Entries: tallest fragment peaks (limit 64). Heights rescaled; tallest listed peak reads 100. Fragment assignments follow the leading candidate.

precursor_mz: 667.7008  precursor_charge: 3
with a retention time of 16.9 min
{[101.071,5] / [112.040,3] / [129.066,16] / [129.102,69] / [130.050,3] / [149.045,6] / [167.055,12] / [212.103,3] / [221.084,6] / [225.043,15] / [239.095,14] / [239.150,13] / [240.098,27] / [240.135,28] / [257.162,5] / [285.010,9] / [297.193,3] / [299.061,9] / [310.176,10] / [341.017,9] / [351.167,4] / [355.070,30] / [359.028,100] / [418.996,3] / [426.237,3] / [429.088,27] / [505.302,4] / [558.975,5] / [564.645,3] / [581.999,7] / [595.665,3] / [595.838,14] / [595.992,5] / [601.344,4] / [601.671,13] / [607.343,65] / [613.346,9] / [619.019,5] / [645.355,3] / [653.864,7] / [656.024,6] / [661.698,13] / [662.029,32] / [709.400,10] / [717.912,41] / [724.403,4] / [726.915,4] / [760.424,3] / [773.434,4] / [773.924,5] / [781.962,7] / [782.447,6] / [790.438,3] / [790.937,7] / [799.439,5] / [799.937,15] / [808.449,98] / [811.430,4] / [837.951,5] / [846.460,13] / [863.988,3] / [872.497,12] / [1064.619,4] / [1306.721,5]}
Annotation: 310.176 [y2+ +KY], 595.838 [y10++], 724.403 [y12++ +KE], 808.449 [y14++ +PA], 872.497 [y15++ +K], 581.999 [y15+++], 130.050 [b1+ +(ac)-S], 811.430 [b7+], 846.460 [b15++], 799.439 [y14-H2O++], 799.937 [y14-NH3++], 863.988 [y15-NH3++], 240.098 [b2-H2O+], 773.434 [b14-H2O++], 773.924 [b14-NH3++], 837.951 [b15-NH3++], 661.698 [precursor-H2O+++], 662.029 [precursor-NH3+++], 297.193 [int KPA], 426.237 [int PAKE], 101.071 [immonium Q]
Top hit: (ac)-SQKPAKEGPRLSKNQKY, probability 0.90
Modified residues: acetylation on the N-terminus; Elemental formula: C87H145N27O27; Theoretical neutral mass: 2000.0803 Da; Intensity explained: 32%; Protein: Myelin-associated oligodendrocyte basic protein (MOBP, Q13875); Protein positions: 2-18; Residues the ladder does not order: P4-A5, K6-E7, G8-Q15, K16-Y17

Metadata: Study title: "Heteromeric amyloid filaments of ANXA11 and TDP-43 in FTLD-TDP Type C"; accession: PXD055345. In terms of species, the sample is from Homo sapiens. Protease used: chymotrypsin. MS/MS on Q Exactive Plus, fragmentation by HCD.